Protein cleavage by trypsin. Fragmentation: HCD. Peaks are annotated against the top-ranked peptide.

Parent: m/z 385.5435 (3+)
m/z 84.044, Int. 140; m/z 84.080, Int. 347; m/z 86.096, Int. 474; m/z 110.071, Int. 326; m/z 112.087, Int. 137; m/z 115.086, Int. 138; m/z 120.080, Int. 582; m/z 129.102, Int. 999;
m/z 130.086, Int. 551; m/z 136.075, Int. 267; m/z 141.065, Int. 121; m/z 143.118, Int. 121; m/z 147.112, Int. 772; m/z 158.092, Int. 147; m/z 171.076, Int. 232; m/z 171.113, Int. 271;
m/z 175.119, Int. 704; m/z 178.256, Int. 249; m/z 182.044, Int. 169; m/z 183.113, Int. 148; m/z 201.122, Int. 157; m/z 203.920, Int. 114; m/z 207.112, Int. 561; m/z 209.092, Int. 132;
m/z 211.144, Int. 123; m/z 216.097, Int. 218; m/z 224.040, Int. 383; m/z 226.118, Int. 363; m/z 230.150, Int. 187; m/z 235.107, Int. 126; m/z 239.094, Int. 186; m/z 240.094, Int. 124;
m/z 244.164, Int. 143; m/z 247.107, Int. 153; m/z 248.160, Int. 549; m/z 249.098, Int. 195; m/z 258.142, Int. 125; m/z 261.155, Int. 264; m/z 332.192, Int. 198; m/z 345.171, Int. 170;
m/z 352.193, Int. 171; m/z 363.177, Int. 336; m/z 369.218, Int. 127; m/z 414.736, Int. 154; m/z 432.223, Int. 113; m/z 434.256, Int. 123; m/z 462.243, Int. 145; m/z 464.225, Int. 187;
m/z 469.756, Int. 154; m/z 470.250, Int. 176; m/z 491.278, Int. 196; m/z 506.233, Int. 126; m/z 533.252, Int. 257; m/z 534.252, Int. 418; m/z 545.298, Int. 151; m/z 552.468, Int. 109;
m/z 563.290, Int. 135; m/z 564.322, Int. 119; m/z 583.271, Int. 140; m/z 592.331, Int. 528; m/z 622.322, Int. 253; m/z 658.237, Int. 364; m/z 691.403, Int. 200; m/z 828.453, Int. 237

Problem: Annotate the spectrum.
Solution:
- y1+, 147.112
- y2+, 248.160
- y4+, 434.256
- y5+, 491.278
- y6+, 592.331
- y7+, 691.403
- y8+, 828.453
- y8++, 414.736
- b4+, 464.225
- b5+, 563.290
- y1-H2O+, 129.102
- y1-NH3+, 130.086
- y2-H2O+, 230.150
- y9-H2O++, 469.756
- y9-NH3++, 470.250
- a2+, 171.113
- int VTG, 258.142
- int PQH, 363.177
- int PQHV, 462.243
- Imm-Q-NH3, 84.044
- Imm-K-NH3, 84.080
- Imm-H, 110.071

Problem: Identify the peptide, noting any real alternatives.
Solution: TPQHVTGSVTK 0.99

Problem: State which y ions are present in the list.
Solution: y1, y2, y4, y5, y6, y7 and y8.

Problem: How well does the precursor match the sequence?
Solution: The deviation from the calculated m/z of 385.5437 is -0.4 ppm.

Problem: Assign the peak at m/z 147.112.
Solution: m/z 147.112 corresponds to y1+, i.e. the last residue (K), charge 1+.